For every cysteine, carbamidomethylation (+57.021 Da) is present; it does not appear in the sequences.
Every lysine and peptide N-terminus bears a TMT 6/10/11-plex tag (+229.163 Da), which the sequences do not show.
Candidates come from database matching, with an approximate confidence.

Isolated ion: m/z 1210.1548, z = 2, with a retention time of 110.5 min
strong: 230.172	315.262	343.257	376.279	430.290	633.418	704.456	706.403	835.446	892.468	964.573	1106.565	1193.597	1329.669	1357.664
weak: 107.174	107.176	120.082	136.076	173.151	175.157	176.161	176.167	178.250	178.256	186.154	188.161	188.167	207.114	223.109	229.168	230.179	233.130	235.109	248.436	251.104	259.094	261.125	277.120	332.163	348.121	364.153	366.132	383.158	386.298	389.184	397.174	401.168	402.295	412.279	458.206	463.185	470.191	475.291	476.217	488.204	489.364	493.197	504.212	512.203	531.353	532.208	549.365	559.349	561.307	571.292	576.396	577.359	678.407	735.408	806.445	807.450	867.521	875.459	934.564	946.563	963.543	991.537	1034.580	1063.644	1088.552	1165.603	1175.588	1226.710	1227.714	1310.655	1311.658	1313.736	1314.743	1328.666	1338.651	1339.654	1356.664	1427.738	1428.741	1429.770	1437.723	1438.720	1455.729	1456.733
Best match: LSFEEGVDSYVPYAGSLK [confident]
Calculated mass: 2418.2724 Da
Mass error: +9.3 ppm
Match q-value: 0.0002
Order not fixed by the main ion series: none
Marked peaks:
120.082,imm. F
136.076,imm. Y
207.114,int SF-CO
223.109,int SY-CO
230.172,tag ion
233.130,int PY-CO
235.109,int SF
251.104,int SY
259.094,int EE
261.125,int PY
277.120,int FE
315.262,a1
332.163,int PYA
343.257,b1
348.121,int DSY-H2O
364.153,int SFE
366.132,int DSY
376.279,y1
389.184,int PYAG
401.168,int EGVD
402.295,a2
412.279,b2-H2O
430.290,b2
463.185,int FEEG
476.217,int PYAGS
489.364,y2
493.197,int SFEE
549.365,a3
559.349,b3-H2O
576.396,y3
577.359,b3
633.418,y4
678.407,a4
704.456,y5
706.403,b4
807.450,a5
835.446,b5
867.521,y6
892.468,b6
946.563,y7-H2O
963.543,a7
964.573,y7
991.537,b7
1063.644,y8
1088.552,b8-H2O
1106.565,b8
1165.603,a9
1175.588,b9-H2O
1193.597,b9
1226.710,y9
1227.714,y9 iso1
1313.736,y10
1314.743,y10 iso1
1328.666,a10
1329.669,a10 iso1
1338.651,b10-H2O
1339.654,b10-H2O iso1
1356.664,b10
1357.664,b10 iso1
1427.738,a11
1437.723,b11-H2O
1455.729,b11
1456.733,b11 iso1

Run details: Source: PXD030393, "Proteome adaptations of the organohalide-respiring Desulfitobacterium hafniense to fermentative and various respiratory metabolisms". This sample is of Desulfitobacterium hafniense DCB-2 origin. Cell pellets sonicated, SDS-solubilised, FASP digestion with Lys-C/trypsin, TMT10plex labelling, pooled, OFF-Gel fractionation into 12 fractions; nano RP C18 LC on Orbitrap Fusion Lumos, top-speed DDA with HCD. Conditions of this sample: strain: DCB-2; material: cells; extract: OFF-Gel peptide fraction; fraction: 01. Cleavage enzyme: trypsin. Which instrument and fragmentation? Orbitrap Fusion Lumos and HCD.